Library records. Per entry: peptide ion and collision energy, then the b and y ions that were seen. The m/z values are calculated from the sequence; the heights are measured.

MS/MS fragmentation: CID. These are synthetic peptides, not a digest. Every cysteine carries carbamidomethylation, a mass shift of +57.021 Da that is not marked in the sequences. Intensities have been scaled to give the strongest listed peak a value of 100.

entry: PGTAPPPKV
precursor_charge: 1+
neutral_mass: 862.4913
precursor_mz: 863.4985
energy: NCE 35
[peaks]
1) 246.181 [1] y2
2) 327.166 [1] b4
3) 343.234 [8] y3
4) 424.219 [2] b5
5) 440.287 [28] y4
6) 521.272 [1] b6
7) 537.340 [100] y5
8) 608.377 [4] y6
9) 618.325 [1] b7
10) 709.424 [2] y7
11) 746.420 [14] b8
12) 766.446 [1] y8

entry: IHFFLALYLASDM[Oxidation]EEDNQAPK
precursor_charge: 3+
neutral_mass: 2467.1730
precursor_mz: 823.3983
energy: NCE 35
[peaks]
1) 244.166 [19] y2
2) 251.150 [1] b2
3) 273.147 [2] b4(2+)
4) 279.156 [2] y5(2+)
5) 315.203 [19] y3
6) 365.208 [4] b6(2+)
7) 398.219 [7] b3
8) 401.190 [3] y7(2+)
9) 443.261 [9] y4
10) 465.712 [7] y8(2+)
11) 503.281 [14] b8(2+)
12) 539.229 [12] y9(2+)
13) 545.287 [14] b4
14) 557.304 [15] y5
15) 559.823 [15] b9(2+)
16) 595.342 [23] b10(2+)
17) 596.743 [19] y10(2+)
18) 638.858 [16] b11(2+)
19) 640.259 [15] y11(2+)
20) 658.371 [22] b5
21) 672.331 [20] y6
22) 696.372 [19] b12(2+)
23) 729.408 [19] b6
24) 732.320 [16] y13(2+)
25) 769.889 [37] b13(2+)
26) 801.374 [100] y7
27) 813.851 [22] y14(2+)
28) 834.411 [11] b14(2+)
29) 842.492 [24] b7
30) 870.393 [15] y15(2+)
31) 898.932 [12] b15(2+)
32) 930.416 [18] y8
33) 956.445 [19] b16(2+)
34) 962.454 [6] y17(2+)
35) 1005.556 [33] b8
36) 1013.467 [2] b17(2+)
37) 1035.988 [7] y18(2+)
38) 1077.452 [81] y9
39) 1077.496 [81] b18(2+)
40) 1109.522 [14] y19(2+)
41) 1118.640 [20] b9
42) 1161.541 [16] b20(2+)
43) 1178.052 [8] y20(2+)
44) 1189.677 [10] b10
45) 1192.479 [35] y10
46) 1276.709 [8] b11
47) 1279.511 [15] y11
48) 1350.548 [6] y12
49) 1391.736 [3] b12
50) 1538.771 [1] b13
51) 1739.779 [1] y15

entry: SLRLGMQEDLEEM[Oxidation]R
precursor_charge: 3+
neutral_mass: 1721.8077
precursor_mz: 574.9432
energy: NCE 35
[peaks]
1) 175.119 [5] y1
2) 179.116 [1] b3(2+)
3) 201.123 [5] b2
4) 226.102 [2] y3(2+)
5) 264.169 [1] b5(2+)
6) 290.623 [3] y4(2+)
7) 322.154 [13] y2
8) 329.689 [6] b6(2+)
9) 347.165 [10] y5(2+)
10) 357.224 [13] b3
11) 393.718 [13] b7(2+)
12) 404.679 [5] y6(2+)
13) 451.197 [45] y3
14) 458.239 [31] b8(2+)
15) 469.200 [11] y7(2+)
16) 470.309 [9] b4
17) 515.753 [100] b9(2+)
18) 527.330 [10] b5
19) 533.229 [18] y8(2+)
20) 580.240 [42] y4
21) 598.750 [8] y9(2+)
22) 636.816 [45] b11(2+)
23) 658.370 [17] b6
24) 683.802 [14] y11(2+)
25) 693.324 [29] y5
26) 701.338 [13] b12(2+)
27) 761.853 [15] y12(2+)
28) 774.855 [14] b13(2+)
29) 786.429 [15] b7
30) 808.351 [30] y6
31) 818.395 [1] y13(2+)
32) 915.472 [8] b8
33) 937.393 [17] y7
34) 1030.499 [10] b9
35) 1065.452 [1] y8
36) 1143.583 [3] b10
37) 1272.625 [1] b11

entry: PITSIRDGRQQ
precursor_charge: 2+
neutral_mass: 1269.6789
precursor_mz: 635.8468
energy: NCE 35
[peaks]
1) 211.144 [5] b2
2) 275.135 [6] y2
3) 302.146 [1] y5(2+)
4) 312.192 [6] b3
5) 380.196 [1] y6(2+)
6) 392.222 [1] b7(2+)
7) 399.224 [3] b4
8) 431.236 [2] y3
9) 436.738 [3] y7(2+)
10) 480.254 [5] y8(2+)
11) 488.258 [88] y4
12) 498.783 [28] b9(2+)
13) 512.308 [3] b5
14) 530.778 [14] y9(2+)
15) 562.812 [27] b10(2+)
16) 587.320 [6] y10(2+)
17) 603.284 [36] y5
18) 668.409 [13] b6
19) 759.386 [1] y6
20) 783.436 [100] b7
21) 840.457 [3] b8
22) 872.470 [1] y7
23) 959.502 [1] y8
24) 996.559 [5] b9
25) 1060.549 [1] y9
26) 1124.617 [9] b10
27) 1173.633 [1] y10

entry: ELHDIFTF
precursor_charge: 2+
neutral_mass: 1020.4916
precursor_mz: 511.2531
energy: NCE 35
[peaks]
1) 166.086 [50] y1
2) 243.134 [1] b2
3) 248.114 [1] b4(2+)
4) 267.134 [56] y2
5) 378.190 [1] b6(2+)
6) 380.193 [2] b3
7) 390.190 [1] y6(2+)
8) 414.202 [27] y3
9) 428.714 [21] b7(2+)
10) 495.220 [3] b4
11) 527.286 [1] y4
12) 608.304 [21] b5
13) 642.313 [1] y5
14) 755.372 [68] b6
15) 779.372 [2] y6
16) 856.420 [100] b7
17) 892.456 [1] y7